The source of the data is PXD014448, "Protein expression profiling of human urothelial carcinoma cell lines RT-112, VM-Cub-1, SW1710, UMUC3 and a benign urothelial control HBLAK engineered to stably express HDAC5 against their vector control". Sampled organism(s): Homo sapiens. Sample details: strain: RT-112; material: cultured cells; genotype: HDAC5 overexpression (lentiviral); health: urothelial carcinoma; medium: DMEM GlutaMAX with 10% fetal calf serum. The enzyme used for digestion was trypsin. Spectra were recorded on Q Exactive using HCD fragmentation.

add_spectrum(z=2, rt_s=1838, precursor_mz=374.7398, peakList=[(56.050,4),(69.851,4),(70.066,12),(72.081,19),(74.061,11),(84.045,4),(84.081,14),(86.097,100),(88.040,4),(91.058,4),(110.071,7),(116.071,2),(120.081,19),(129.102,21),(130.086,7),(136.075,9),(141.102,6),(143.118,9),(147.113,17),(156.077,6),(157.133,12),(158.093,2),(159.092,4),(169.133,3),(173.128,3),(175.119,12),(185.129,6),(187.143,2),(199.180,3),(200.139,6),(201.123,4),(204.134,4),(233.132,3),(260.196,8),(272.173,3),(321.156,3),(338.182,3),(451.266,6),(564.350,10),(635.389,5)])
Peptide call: none found
Observed mass: 747.465 Da